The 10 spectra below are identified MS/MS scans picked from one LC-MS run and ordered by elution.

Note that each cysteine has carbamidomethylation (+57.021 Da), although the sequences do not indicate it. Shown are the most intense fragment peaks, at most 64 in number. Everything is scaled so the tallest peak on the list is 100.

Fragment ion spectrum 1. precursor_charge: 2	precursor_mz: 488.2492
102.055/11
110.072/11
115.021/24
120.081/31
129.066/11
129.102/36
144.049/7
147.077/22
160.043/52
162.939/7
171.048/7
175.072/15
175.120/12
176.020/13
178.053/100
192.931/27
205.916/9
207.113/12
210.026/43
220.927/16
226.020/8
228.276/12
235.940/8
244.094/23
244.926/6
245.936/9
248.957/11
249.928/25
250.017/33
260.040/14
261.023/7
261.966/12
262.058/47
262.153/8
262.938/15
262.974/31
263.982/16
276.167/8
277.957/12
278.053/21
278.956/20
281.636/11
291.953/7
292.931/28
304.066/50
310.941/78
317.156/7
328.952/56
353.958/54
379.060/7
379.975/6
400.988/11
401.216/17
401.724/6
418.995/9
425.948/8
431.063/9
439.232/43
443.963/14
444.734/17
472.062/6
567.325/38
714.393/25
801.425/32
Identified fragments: 439.232 = y3 | 567.325 = y4 | 801.425 = y6 | 120.081 = F immonium | 714.393 = y5 | 244.094 = b3-H2O | 147.077 = a2 | 401.216 = y6++ | 444.734 = y7++ | 175.072 = b2 | 175.120 = y1 | 276.167 = y2
Hits:
  SSSFKYTR (confidence 99%)
Modified residues: none; Precursor error: +1.7 ppm

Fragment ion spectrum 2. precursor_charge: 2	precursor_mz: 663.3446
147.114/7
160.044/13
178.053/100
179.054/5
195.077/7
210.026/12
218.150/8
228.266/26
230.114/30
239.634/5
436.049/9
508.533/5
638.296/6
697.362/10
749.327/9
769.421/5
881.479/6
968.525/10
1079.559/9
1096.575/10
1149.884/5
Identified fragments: 230.114 = b2 | 968.525 = y9 | 697.362 = y6 | 1096.575 = y10 | 1079.559 = y10-NH3 | 218.150 = y2 | 147.114 = y1 | 881.479 = y8
Hits:
  TQQSALHNDIAK (confidence 99%)
Modified residues: none; Precursor error: +0.8 ppm

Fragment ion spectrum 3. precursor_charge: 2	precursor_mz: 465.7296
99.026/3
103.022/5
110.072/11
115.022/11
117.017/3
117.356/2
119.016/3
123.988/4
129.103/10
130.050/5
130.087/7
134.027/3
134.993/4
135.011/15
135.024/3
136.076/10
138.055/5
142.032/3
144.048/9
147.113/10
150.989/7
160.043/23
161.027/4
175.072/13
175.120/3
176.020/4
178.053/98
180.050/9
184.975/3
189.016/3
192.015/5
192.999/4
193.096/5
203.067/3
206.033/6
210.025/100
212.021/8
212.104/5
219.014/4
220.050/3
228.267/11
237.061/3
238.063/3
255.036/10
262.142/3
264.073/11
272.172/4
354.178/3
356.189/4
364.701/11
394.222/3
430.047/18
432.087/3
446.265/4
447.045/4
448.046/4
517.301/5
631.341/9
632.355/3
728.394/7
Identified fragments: 175.072 = a2 | 364.701 = y7++ | 129.103 = y1-H2O | 147.113 = y1 | 631.341 = y6 | 728.394 = y7 | 130.087 = y1-NH3 | 517.301 = y5 | 356.189 = y7-NH3++ | 446.265 = y4 | 203.067 = b2 | 262.142 = y2
Hits:
  DSPNAALDK (confidence 90%)
Modified residues: none; Precursor error: -0.8 ppm; From protein: Glutamine synthetase (LOC112462148, A0A6J1QM70); Location: 8-16

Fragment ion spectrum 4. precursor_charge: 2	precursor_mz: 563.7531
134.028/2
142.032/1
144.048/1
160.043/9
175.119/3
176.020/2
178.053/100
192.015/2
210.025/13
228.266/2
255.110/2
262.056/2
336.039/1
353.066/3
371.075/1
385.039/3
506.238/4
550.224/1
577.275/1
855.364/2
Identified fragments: 506.238 = y7++ | 175.119 = y1 | 255.110 = b2-NH3 | 855.364 = y6 | 577.275 = y4 | 550.224 = b4
Hits:
  DRYDCIER (confidence 90%)
Modified residues: only the fixed ones; Precursor error: +3.8 ppm

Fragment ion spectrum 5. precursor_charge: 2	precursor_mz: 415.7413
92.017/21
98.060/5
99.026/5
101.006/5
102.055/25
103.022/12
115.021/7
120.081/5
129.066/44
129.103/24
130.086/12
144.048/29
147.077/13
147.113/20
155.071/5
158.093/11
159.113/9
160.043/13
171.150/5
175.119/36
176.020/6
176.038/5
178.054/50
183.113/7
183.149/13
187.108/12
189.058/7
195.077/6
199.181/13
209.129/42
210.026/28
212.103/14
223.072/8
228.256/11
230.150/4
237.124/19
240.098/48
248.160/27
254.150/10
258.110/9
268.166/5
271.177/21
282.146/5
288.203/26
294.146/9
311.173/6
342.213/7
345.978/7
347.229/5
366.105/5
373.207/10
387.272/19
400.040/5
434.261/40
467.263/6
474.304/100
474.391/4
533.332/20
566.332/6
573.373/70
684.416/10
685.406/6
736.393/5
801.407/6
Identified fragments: 474.304 = y4 | 573.373 = y5 | 240.098 = b2-H2O | 175.119 = y1 | 288.203 = y2 | 102.055 = a1 | 271.177 = y2-NH3 | 387.272 = y3 | 158.093 = y1-NH3 | 258.110 = b2 | 342.213 = y6-H2O++
Hits:
  EQVSVIR (confidence 99%)
Modified residues: none; Precursor error: +2.7 ppm

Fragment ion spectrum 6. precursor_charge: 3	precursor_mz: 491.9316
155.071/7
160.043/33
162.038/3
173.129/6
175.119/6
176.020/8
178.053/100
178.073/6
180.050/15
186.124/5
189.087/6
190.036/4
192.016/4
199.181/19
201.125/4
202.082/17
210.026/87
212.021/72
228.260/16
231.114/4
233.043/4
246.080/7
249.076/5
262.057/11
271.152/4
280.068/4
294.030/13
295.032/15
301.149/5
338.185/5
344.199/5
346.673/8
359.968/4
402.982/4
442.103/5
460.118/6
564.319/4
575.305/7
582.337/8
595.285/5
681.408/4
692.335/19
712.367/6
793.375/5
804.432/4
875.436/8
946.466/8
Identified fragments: 692.335 = y5 | 582.337 = b5 | 875.436 = y7-NH3 | 346.673 = y5++ | 175.119 = y1 | 793.375 = y6 | 338.185 = y2 | 595.285 = y4 | 681.408 = b6 | 564.319 = b5-H2O | 271.152 = b2
Hits:
  NRLPTVTPQEYR (confidence 90%)
Modified residues: none; Precursor error: -0.4 ppm

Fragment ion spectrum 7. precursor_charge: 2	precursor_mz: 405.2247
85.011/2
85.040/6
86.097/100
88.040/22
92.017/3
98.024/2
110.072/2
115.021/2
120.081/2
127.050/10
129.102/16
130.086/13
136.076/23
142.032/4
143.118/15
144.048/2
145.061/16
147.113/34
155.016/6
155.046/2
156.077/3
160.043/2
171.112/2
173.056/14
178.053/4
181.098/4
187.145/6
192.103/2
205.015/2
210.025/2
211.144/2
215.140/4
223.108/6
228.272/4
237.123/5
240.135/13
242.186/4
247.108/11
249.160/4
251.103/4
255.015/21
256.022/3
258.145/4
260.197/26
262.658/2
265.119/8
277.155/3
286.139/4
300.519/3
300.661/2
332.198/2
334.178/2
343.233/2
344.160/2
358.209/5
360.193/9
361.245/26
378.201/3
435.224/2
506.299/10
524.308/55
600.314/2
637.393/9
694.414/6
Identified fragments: 86.097 = L/I immonium | 524.308 = y4 | 147.113 = y1 | 361.245 = y3 | 260.197 = y2 | 136.076 = Y immonium | 88.040 = a1 | 129.102 = y1-H2O | 145.061 = a2 | 143.118 = int GL-CO | 173.056 = b2 | 130.086 = y1-NH3 | 247.108 = int YT-H2O | 506.299 = y4-H2O | 637.393 = y5 | 360.193 = int LYT-H2O | 265.119 = int YT | 187.145 = int TL-CO | 694.414 = y6 | 237.123 = int YT-CO | 242.186 = y2-H2O | 249.160 = int LY-CO | 258.145 = a3 | 286.139 = b3 | 215.140 = int TL | 378.201 = int LYT | 277.155 = int LY | 262.658 = y4++ | 171.112 = int GL | 155.046 = b2-H2O | 334.178 = int GLY | 343.233 = y3-H2O | 435.224 = int GLYT
Hits:
  DGLYTLK (confidence 99%)
Modified residues: none; Precursor error: +2.2 ppm

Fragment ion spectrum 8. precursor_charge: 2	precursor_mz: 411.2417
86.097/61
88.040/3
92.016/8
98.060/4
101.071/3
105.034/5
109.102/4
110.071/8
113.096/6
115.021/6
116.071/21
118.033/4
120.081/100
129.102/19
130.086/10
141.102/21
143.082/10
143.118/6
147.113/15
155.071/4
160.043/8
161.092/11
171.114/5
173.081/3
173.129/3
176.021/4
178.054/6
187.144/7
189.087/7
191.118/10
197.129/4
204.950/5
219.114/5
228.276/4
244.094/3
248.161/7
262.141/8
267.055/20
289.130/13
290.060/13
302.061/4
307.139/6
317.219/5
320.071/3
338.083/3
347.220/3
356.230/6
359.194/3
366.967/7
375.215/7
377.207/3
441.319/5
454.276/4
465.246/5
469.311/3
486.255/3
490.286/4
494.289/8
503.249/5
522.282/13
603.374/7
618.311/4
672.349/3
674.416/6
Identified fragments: 120.081 = F immonium | 86.097 = L/I immonium | 129.102 = y1-H2O | 147.113 = y1 | 191.118 = a2 | 130.086 = y1-NH3 | 248.161 = y2 | 603.374 = y5 | 674.416 = y6 | 219.114 = b2 | 490.286 = y4 | 359.194 = y3-H2O | 377.207 = y3
Hits:
  FALLETK (confidence 99%)
Modified residues: none; Precursor error: -0.7 ppm

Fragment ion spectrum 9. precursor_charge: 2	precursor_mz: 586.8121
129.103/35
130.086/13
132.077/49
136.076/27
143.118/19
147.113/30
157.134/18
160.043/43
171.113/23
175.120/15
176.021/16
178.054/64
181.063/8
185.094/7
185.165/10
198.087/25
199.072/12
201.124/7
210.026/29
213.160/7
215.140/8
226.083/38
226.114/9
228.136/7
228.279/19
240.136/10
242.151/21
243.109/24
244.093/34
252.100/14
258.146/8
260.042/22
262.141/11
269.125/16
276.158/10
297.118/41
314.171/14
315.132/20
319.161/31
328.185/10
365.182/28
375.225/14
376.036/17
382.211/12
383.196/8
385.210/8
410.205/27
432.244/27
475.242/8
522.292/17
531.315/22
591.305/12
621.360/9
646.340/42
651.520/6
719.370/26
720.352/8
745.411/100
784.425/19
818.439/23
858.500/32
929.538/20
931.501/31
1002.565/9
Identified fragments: 745.411 = y7 | 646.340 = y6 | 297.118 = b3-H2O | 226.083 = b2-H2O | 129.103 = y1-H2O | 244.093 = b2 | 858.500 = y8 | 319.161 = y3 | 147.113 = y1 | 432.244 = y4 | 410.205 = b4-H2O | 531.315 = y5 | 929.538 = y9 | 315.132 = b3 | 522.292 = y10++ | 314.171 = int VDV | 130.086 = y1-NH3 | 262.141 = y2 | 328.185 = int IVD | 385.210 = int DVLG
Hits:
  ENAIVDVLGDK (confidence 99%)
Modified residues: none; Precursor error: +1.0 ppm
Apparently also in the isolation window: GLALVQSLSER, charge 2, m/z 586.84; its peaks: 171.113 = b2 | 175.120 = y1 | 242.151 = b3 | 719.370 = y6 | 818.439 = y7 | 1002.565 = y9

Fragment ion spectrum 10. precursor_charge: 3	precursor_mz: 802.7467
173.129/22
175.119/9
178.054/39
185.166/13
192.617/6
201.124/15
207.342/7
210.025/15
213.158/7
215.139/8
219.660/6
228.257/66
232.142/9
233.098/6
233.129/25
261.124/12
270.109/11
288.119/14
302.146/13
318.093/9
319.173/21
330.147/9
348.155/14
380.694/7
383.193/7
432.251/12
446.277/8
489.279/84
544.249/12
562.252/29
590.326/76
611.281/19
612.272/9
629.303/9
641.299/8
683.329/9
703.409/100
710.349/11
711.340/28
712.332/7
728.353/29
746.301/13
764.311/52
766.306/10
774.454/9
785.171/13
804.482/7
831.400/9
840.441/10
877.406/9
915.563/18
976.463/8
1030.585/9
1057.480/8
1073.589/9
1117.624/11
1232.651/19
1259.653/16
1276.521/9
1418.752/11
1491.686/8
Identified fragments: 703.409 = y7 | 489.279 = y5 | 590.326 = y6 | 728.353 = b8 | 562.252 = int PYSVD | 233.129 = int PY-CO | 173.129 = int IS-CO | 319.173 = y3 | 611.281 = b7-H2O | 1232.651 = y12 | 915.563 = y9 | 201.124 = int IS | 288.119 = b3 | 348.155 = int PYS | 302.146 = y3-NH3 | 185.166 = int IV-CO | 261.124 = int PY | 710.349 = b8-H2O | 270.109 = b3-H2O | 1117.624 = y11 | 1418.752 = y14 | 330.147 = int PYS-H2O | 232.142 = y2 | 175.119 = y1 | 318.093 = int DSD | 1030.585 = y10 | 215.139 = int IT | 213.158 = int IV | 383.193 = b4-H2O
Hits:
  ESAIGNGVPYSVDSDIVITGISGR (confidence 99%)
Modified residues: none; Precursor error: +4.5 ppm

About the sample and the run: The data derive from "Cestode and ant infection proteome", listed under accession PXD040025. The analysed material came from Temnothorax nylanderi. The peptides come from proteins digested with trypsin. Data were collected with HCD fragmentation on Q Exactive HF.